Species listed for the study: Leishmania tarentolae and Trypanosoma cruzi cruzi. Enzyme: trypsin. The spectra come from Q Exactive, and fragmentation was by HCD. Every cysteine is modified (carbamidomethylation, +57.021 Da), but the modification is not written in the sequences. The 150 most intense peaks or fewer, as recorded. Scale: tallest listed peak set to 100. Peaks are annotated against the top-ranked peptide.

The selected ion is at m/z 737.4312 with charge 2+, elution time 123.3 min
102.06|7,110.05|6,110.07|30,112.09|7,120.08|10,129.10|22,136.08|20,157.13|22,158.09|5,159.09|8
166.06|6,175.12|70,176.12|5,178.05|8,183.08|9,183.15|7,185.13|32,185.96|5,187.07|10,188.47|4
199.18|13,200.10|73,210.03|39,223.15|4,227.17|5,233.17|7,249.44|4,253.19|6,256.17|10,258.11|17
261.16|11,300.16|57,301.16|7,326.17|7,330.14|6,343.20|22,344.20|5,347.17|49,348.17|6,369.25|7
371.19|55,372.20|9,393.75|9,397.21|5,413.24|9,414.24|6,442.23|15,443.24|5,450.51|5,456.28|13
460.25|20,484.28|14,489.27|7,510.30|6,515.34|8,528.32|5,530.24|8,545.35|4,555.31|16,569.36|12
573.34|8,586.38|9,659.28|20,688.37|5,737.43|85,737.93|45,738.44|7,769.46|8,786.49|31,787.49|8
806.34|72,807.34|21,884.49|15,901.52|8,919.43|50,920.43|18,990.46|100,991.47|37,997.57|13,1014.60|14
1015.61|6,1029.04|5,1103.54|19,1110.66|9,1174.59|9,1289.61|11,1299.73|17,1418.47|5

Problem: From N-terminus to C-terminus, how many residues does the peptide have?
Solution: Number of residues: 13.

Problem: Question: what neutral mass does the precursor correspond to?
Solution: Computed: 1472.848 Da. Method: (m/z − 1.00728) × 2.

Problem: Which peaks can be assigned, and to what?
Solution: 175.12 (y1 +R), 515.34 (y4 +ALR), 586.38 (y5 +A), 786.49 (y7 +TV), 393.75 (y7++), 901.52 (y8 +D), 1014.60 (y9 +L), 200.10 (b2 +AQ), 347.17 (b3 +F), 460.25 (b4 +L), 573.34 (b5 +L), 688.37 (b6 +D), 1299.73 (b12), 158.09 (y1-NH3), 569.36 (y5-NH3), 769.46 (y7-NH3), 884.49 (y8-NH3), 997.57 (y9-NH3), 1110.66 (y10-NH3), 183.08 (b2-NH3), 330.14 (b3-NH3), 737.43 (p++), 256.17 (internal-AAL), 343.20 (internal-TVAA), 489.27 (internal-FLLD), 112.09 (R-NH3 immonium), 120.08 (F immonium), 176.12 (y1 13C), 344.20 (internal-TVAA 13C), 348.17 (b3 13C), 737.93 (p++ 13C), 738.44 (p++ 13C2), 1015.61 (y9 13C)

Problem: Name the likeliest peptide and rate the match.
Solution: AQFLLDTVAALRR (confident)

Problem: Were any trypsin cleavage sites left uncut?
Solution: n = 1; after R12.

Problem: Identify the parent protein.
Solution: DNA photolyase, putative (LtaPh_0903600, A0A640K9A1, Leishmania tarentolae), residues 440 to 452.

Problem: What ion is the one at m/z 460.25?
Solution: The ion at m/z 460.25 is b4, corresponding to the first 4 residues (AQFL), charge 1+.

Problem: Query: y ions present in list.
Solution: y1, y4, y5, y7, y8 and y9.